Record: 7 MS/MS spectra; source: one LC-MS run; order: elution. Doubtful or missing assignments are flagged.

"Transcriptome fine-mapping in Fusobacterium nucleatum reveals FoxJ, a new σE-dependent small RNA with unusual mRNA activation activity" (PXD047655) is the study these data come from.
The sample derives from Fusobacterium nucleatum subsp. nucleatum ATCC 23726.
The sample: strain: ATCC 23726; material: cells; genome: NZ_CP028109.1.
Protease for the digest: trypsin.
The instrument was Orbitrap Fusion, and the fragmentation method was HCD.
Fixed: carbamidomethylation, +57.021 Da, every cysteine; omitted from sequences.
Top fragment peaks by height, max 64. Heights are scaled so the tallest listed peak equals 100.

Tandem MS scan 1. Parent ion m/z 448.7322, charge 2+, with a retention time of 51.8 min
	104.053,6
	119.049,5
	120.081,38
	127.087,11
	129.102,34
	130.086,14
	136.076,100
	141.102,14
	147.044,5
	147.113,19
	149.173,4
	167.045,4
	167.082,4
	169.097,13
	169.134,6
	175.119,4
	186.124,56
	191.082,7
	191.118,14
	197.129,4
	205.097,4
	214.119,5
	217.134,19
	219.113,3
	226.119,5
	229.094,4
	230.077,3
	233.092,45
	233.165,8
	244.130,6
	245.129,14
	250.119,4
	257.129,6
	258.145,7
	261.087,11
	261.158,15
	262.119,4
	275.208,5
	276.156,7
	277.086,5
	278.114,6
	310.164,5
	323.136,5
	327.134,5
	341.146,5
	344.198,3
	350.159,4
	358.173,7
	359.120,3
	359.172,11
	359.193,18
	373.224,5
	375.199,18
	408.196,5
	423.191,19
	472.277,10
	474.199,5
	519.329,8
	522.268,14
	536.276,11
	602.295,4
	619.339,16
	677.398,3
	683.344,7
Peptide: NVFIM[Oxidation]EK
Confidence in the match: 85%
Elemental formula: C40H65N9O12S; Bond coverage: 5 of 6
Peak labels: 104.053: imm. M, 120.081: imm. F, 129.102: y1-H2O, 130.086: y1-NH3, 147.113: y1, 186.124: a2, 214.119: b2, 258.145: y2-H2O, 276.156: y2, 359.193: y3-CH4SO, 408.196: internal-FIM[Oxidation], 423.191: y3, 472.277: y4-CH4SO, 536.276: y4, 683.344: y5

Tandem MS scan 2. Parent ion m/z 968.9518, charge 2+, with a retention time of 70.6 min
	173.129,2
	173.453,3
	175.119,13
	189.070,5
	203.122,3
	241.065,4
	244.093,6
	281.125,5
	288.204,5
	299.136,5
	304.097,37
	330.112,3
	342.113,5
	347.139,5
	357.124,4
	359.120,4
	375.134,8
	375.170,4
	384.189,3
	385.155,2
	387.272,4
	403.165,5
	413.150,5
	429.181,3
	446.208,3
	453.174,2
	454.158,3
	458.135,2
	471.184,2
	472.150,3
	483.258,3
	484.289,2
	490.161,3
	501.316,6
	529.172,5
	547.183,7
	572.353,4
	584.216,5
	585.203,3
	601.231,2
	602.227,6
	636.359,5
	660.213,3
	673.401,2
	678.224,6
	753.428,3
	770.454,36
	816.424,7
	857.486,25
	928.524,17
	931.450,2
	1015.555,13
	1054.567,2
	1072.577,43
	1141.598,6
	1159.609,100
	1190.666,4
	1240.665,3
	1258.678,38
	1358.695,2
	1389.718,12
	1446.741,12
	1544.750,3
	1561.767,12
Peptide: unidentified
Seems to contain ions of: MGDADGMVSGSASPTANVLR (2+), giving 175.119: y1, 189.070: b2, 288.204: y2, 304.097: b3, 375.134: b4, 387.272: y3, 490.161: b5, 501.316: y4, 547.183: b6, 572.353: y5, 673.401: y6, 678.224: b7, 770.454: y7, 857.486: y8, 928.524: y9, 1015.555: y10, 1072.577: y11, 1159.609: y12, 1258.678: y13, 1389.718: y14, 1446.741: y15, 1561.767: y16

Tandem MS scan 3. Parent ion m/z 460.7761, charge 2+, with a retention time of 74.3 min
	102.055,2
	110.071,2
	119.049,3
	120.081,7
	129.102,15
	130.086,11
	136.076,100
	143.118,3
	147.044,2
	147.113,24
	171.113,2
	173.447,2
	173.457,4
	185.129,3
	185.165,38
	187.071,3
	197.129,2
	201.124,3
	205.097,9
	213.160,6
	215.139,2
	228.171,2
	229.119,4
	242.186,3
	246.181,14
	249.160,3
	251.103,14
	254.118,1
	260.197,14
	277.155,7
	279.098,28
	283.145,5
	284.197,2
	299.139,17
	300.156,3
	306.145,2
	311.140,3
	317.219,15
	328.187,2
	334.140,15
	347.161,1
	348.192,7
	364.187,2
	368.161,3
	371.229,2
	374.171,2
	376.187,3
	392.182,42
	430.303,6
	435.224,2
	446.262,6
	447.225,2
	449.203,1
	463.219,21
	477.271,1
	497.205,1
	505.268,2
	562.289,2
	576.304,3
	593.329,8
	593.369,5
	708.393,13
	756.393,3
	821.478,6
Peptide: VLDYLAVK
Confidence in the match: 99%
Elemental formula: C44H73N9O12; Bond coverage: 7 of 7
Peak labels: 129.102: y1-H2O, 130.086: y1-NH3, 136.076: imm. Y, 143.118: internal-AV-CO, 147.113: y1, 171.113: internal-AV, 185.129: internal-LA, 185.165: a2, 201.124: internal-LD-CO, 213.160: b2, 228.171: y2-H2O, 229.119: internal-LD, 246.181: y2, 249.160: internal-YL-CO, 251.103: internal-DY-CO, 277.155: internal-YL, 279.098: internal-DY, 284.197: internal-LAV, 317.219: y3, 328.187: b3, 348.192: internal-YLA, 392.182: internal-LDY, 430.303: y4, 463.219: internal-DYLA, 505.268: internal-LDYL, 593.369: y5, 708.393: y6, 821.478: y7

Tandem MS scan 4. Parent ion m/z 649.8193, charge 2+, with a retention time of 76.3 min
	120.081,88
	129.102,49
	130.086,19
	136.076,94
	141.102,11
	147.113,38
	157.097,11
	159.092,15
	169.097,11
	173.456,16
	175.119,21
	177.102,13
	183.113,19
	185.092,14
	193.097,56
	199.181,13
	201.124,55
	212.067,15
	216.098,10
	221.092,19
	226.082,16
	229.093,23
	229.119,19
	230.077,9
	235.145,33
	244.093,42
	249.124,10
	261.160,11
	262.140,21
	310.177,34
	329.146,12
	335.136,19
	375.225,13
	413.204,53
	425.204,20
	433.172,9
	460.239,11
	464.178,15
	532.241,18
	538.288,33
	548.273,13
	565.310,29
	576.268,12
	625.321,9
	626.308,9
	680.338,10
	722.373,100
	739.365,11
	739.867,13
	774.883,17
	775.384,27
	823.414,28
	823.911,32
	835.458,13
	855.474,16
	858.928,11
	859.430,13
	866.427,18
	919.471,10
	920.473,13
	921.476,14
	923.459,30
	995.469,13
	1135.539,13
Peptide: GYNEIPSLDYK
Confidence in the match: 99%
Elemental formula: C59H87N13O20; Bond coverage: 9 of 10
Peak labels: 129.102: y1-H2O, 130.086: y1-NH3, 136.076: imm. Y, 147.113: y1, 193.097: a2, 221.092: b2, 310.177: y2, 335.136: b3, 413.204: internal-PSLD, 425.204: y3, 464.178: b4, 538.288: y4, 576.268: internal-PSLDY, 625.321: y5, 722.373: y6, 835.458: y7

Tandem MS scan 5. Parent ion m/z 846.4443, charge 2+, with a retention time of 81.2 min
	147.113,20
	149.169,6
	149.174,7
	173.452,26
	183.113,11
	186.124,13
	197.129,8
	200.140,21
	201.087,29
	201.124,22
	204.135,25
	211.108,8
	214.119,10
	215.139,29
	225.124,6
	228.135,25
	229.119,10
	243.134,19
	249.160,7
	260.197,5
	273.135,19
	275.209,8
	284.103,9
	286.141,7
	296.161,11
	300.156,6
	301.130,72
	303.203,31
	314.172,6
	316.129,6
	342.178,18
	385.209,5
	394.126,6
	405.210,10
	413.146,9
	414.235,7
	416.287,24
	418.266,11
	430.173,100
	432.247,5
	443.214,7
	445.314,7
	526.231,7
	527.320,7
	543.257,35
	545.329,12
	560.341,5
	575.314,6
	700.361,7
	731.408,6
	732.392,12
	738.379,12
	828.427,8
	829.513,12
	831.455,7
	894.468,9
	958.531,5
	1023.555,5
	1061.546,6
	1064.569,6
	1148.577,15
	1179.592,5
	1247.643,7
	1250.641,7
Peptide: EVYNDEIGVIDGIKK
Confidence in the match: 80%
Peak labels: 147.113: y1, 201.124: a2, 211.108: b2-H2O, 229.119: b2, 275.209: y2, 445.314: y4, 527.320: y10-H2O(2+), 560.341: y5, 732.392: y13(2+), 829.513: y8
Looks chimeric with: EIAEVSTEVANESAIK (2+), giving 243.134: b2, 260.197: y2, 314.172: b3, 418.266: y4, 443.214: b4, 831.455: y8, 1061.546: y10, 1148.577: y11, 1247.643: y12

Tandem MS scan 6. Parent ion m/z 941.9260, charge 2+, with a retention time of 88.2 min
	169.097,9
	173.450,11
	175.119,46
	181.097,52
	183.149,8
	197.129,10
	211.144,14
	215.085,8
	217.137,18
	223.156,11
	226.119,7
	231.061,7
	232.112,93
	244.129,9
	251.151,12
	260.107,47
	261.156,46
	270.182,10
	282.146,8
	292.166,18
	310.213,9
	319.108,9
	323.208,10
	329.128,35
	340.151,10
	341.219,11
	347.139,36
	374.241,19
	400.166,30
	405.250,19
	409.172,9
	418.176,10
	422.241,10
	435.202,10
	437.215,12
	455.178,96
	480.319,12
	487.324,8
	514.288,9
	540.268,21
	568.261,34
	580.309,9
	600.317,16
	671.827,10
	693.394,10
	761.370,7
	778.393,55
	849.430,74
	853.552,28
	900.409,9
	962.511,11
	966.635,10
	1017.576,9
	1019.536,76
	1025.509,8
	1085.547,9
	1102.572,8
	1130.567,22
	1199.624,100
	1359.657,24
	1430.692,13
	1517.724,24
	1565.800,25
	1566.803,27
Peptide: CVSACPMGLEPLMFDR
Confidence in the match: 85%
Elemental formula: C79H127N21O24S4; Bond coverage: 7 of 15
Peak labels: 175.119: y1, 232.112: a2, 260.107: b2, 319.108: internal-SAC, 329.128: b3-H2O, 347.139: b3, 400.166: b4-H2O, 418.176: b4, 437.215: y3, 568.261: y4, 761.370: y6-NH3, 778.393: y6

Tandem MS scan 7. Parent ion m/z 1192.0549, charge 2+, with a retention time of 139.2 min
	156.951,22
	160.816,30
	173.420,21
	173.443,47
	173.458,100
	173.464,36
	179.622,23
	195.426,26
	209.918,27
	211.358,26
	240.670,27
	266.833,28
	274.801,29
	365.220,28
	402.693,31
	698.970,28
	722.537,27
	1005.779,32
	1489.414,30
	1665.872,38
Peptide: none found